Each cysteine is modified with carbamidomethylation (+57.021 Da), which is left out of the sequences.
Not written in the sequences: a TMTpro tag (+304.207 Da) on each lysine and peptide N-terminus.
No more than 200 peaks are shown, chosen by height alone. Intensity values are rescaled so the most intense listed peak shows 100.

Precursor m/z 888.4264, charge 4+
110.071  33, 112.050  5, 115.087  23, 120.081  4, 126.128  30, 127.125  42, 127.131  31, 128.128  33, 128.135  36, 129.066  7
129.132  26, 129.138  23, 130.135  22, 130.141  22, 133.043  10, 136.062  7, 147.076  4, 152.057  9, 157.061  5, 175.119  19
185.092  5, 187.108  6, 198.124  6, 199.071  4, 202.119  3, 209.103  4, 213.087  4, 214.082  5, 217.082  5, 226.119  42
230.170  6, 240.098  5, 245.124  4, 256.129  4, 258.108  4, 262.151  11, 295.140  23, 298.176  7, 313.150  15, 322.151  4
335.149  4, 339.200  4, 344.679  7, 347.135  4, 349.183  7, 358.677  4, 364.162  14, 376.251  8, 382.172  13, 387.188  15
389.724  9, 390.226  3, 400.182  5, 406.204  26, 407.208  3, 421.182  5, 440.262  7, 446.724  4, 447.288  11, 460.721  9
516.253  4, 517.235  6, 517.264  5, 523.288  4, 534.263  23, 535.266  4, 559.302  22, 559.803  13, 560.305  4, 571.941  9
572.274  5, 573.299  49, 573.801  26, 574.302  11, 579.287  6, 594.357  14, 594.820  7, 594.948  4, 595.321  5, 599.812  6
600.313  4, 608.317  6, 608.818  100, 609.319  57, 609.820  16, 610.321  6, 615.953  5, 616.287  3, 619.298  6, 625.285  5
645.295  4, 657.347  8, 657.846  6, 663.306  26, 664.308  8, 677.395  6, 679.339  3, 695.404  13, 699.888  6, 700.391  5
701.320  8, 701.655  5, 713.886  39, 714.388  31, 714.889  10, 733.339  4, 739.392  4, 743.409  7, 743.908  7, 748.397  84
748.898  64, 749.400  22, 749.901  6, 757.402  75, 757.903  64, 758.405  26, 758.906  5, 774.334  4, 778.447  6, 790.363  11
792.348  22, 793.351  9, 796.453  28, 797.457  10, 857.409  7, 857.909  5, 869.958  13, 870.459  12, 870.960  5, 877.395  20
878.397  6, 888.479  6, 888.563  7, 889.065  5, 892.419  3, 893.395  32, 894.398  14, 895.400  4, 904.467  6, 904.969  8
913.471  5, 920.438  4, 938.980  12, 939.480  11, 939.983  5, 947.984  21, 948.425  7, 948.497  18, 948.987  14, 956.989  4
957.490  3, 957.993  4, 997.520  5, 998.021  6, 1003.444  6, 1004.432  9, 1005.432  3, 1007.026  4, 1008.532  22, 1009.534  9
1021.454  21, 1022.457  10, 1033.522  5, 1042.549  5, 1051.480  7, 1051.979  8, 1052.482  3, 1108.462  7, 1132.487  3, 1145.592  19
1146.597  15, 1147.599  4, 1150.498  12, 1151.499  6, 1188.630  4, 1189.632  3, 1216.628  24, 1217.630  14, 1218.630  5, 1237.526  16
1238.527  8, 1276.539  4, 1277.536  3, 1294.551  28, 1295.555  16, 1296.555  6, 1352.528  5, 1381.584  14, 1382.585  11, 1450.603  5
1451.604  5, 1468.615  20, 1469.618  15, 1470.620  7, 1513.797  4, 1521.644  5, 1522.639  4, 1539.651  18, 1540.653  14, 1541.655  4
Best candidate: AAFTTPDHAPLSPQSSVASSGSEQTEEQGSSR
P(correct): 99%
Formula: C141[13C]7H233N41[15N]2O58
Theoretical neutral mass: 3549.6780 Da
Error: -0.4 ppm
Explained intensity: 79%
Bond coverage: 29 of 31
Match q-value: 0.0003
From protein: Protein Smaug homolog 2 (SAMD4B, Q5PRF9)
Residues: 260-291
Species: Homo sapiens
Matched peaks:
  175.119 y1
  262.151 y2
  349.183 y3
  406.204 y4
  534.263 y5
  663.306 y6
  792.348 y7
  893.395 y8
  1021.454 y9
  1150.498 y10
  1237.526 y11
  1294.551 y12
  1381.584 y13
  1468.615 y14
  1539.651 y15
  376.251 b1
  447.288 b2
  594.357 b3
  695.404 b4
  796.453 b5
  1008.532 b7
  1145.592 b8
  573.299 b8^2
  1216.628 b9
  608.818 b9^2
  657.347 b10^2
  713.886 b11^2
  1513.797 b12
  757.402 b12^2
  869.958 b14^2
  913.471 b15^2
  956.989 b16^2
  245.124 y2-17
  516.253 y5-18
  517.235 y5-17
  645.295 y6-18
  774.334 y7-18
  1003.444 y9-18
  1004.432 y9-17
  1132.487 y10-18
  1276.539 y12-18
  1450.603 y14-18
  1521.644 y15-18
  677.395 b4-18
  778.447 b5-18
  599.812 b9-18^2
  748.397 b12-18^2
  904.467 b15-18^2
  904.969 b15-17^2
  947.984 b16-18^2
  997.520 b17-18^2
  1033.522 b18-17^2
  1188.630 a9
  185.092 internal SP
  187.108 internal SV
  198.124 internal PQ-28
  199.071 internal SE-18
  209.103 internal HA
  213.087 internal PD
  217.082 internal SE
  226.119 internal PQ
  240.098 internal EQ-18
  258.108 internal EQ
  295.140 internal SPQ-18
  298.176 internal PLS
  313.150 internal SPQ
  400.182 internal SPQS
  421.182 internal PDHA
  523.288 internal PLSPQ
  610.321 internal PLSPQS
  110.071 imm H
  120.081 imm F
  126.128 tag reporter
  127.125 tag reporter
  127.131 tag reporter
  128.128 tag reporter
  128.135 tag reporter
  129.132 tag reporter
  129.138 tag reporter
  130.135 tag reporter
  130.141 tag reporter
  407.208 y4 13C
  535.266 y5 13C
  573.801 b8^2 13C
  574.302 b8^2 13C2
  600.313 b9-18^2 13C
  609.319 b9^2 13C
  609.820 b9^2 13C2
  657.846 b10^2 13C
  664.308 y6 13C
  714.388 b11^2 13C
  714.889 b11^2 13C2
  748.898 b12-18^2 13C
  749.400 b12-18^2 13C2
  749.901 b12-18^2 13C3
  757.903 b12^2 13C
  758.405 b12^2 13C2
  758.906 b12^2 13C3
  793.351 y7 13C
  797.457 b5 13C
  870.459 b14^2 13C
  870.960 b14^2 13C2
  894.398 y8 13C
  895.400 y8 13C2
  957.490 b16^2 13C
  957.993 b16^2 13C2
  998.021 b17-18^2 13C
  1005.432 y9-17 13C
  1009.534 b7 13C
  1022.457 y9 13C
  1146.597 b8 13C
  1147.599 b8 13C2
  1151.499 y10 13C
  1189.632 a9 13C
  1217.630 b9 13C
  1218.630 b9 13C2
  1238.527 y11 13C
  1277.536 y12-18 13C
  1295.555 y12 13C
  1296.555 y12 13C2
  1382.585 y13 13C
  1451.604 y14-18 13C
  1469.618 y14 13C
  1470.620 y14 13C2
  1522.639 y15-18 13C
  1540.653 y15 13C
  1541.655 y15 13C2

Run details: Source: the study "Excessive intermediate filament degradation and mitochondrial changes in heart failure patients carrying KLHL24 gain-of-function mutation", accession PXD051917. The sample under study is from Homo sapiens. The proteins underwent trypsin digestion. Run on Orbitrap Exploris 480, fragmented with HCD.